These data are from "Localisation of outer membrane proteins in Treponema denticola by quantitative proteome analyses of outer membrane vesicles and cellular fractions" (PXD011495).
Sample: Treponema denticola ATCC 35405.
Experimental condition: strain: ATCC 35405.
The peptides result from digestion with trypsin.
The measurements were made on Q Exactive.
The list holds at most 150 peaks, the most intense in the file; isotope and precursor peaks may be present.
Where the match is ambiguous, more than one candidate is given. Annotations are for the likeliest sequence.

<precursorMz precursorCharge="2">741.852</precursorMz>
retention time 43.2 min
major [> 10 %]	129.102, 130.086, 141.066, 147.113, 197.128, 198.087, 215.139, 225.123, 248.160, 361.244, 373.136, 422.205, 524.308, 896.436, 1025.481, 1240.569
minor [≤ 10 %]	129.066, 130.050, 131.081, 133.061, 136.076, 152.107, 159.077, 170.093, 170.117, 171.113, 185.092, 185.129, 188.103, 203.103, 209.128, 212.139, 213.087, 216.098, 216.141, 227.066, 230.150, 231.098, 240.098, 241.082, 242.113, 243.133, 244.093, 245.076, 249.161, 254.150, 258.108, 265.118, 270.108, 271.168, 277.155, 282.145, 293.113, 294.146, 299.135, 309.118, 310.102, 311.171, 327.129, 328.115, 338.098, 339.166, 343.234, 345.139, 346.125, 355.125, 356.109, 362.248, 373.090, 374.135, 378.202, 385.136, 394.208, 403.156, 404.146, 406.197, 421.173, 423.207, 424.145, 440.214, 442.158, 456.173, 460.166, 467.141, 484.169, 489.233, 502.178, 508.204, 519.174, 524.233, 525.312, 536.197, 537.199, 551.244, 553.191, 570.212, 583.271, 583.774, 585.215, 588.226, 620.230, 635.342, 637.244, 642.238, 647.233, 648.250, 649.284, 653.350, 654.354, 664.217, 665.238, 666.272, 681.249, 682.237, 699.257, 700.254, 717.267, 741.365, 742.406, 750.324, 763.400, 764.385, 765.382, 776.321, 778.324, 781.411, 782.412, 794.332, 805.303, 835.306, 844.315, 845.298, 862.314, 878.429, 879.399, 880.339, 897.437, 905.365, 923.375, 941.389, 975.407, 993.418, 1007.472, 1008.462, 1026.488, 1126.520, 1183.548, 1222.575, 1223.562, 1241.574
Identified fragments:
mz,ion
129.102,y1-18
130.086,y1-17
131.081,int. GT-28
136.076,Imm-Y
141.066,int. GT-18
147.113,y1
159.077,int. GT
171.113,int. LG
198.087,int. GGT-18
203.103,int. TE-28
213.087,int. TE-18
215.139,a2
216.098,int. GGT
216.141,a2 isotope
225.123,b2-18
227.066,int. ED-18
230.150,y2-18
231.098,int. TE
240.098,int. QE-18
243.133,b2
244.093,int. DQ
245.076,int. ED
248.160,y2
249.161,int. YI-28
258.108,int. QE
265.118,int. EY-28
277.155,int. YI
282.145,b3-18
293.113,int. EY
328.115,int. TED-18
339.166,b4-18
343.234,y3-18
345.139,int. GGTE
346.125,int. TED
355.125,int. EDQ-18
361.244,y3
362.248,y3 isotope
373.136,int. EDQ
378.202,int. YIT
406.197,int. EYI
421.173,int. QEY
440.214,b5-18
502.178,int. EDQE
524.308,y4
525.312,y4 isotope
536.197,int. DQEY
537.199,int. DQEY isotope
583.271,y10-18^2
583.774,y10-18^2 isotope
635.342,y5-18
653.350,y5
654.354,y5 isotope
763.400,y6-18
764.385,y6-17
765.382,y6-17 isotope
781.411,y6
782.412,y6 isotope
878.429,y7-18
896.436,y7
897.437,y7 isotope
941.389,b9-18
1007.472,y8-18
1025.481,y8
1026.488,y8 isotope
1126.520,y9
1183.548,y10
1240.569,y11
1241.574,y11 isotope
Call: ELGGTEDQEYITK
P(correct): 99%
PTMs: none; Chemical formula: C63H99N15O26; Calculated mass: 1481.6886 Da; Share of listed intensity explained: 71%; Bonds covered: 11 of 12; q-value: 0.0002